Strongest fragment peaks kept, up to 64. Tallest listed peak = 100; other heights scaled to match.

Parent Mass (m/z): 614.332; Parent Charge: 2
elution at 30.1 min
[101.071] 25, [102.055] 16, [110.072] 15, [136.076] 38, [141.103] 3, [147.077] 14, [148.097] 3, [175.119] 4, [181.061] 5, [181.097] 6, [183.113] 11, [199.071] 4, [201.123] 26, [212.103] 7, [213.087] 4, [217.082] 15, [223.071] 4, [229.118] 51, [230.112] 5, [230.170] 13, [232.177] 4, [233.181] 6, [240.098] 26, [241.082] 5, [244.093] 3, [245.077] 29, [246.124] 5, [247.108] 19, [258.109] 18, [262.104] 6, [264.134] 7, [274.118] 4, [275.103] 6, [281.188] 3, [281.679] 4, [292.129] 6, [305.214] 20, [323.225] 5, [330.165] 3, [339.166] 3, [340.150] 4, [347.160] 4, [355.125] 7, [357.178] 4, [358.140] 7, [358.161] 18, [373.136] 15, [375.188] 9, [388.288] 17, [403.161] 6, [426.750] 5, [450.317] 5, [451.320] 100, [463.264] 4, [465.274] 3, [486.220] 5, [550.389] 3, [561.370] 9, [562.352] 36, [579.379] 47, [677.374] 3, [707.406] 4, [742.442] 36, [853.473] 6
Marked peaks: 451.320 [y1]; 579.379 [y2]; 742.442 [y3]; 229.118 [b2]; 358.161 [b3]; 486.220 [b4]; 561.370 [y2-18]; 562.352 [y2-17]; 853.473 [y4-17]; 340.150 [b3-18]; 201.123 [a2]; 330.165 [a3]; 217.082 [int DE-28]; 230.112 [int EQ-28]; 240.098 [int EQ-18]; 245.077 [int DE]; 258.109 [int EQ]; 264.134 [int QY-28]; 292.129 [int QY]; 355.125 [int DEQ-18]; 373.136 [int DEQ]; 101.071 [immonium Q]; 102.055 [immonium E]; 136.076 [immonium Y]; 305.214 [tag ion]
Potential peptides:
1. LDEQYQK[+304.2071] | confident
Monoisotopic mass: 1226.6468 Da; Matched intensity: 70%; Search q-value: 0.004; Protein's organism: Homo sapiens; Neutral mass: 1226.649 Da; Order not shown by the fragments: L1-D2

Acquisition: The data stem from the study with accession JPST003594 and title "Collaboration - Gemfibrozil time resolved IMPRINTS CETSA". Material from Homo sapiens was analysed. Conditions of this sample: strain: PC3; fraction: 18. The protease here was trypsin. The mass spectrometer used was Q Exactive, with HCD as the fragmentation method.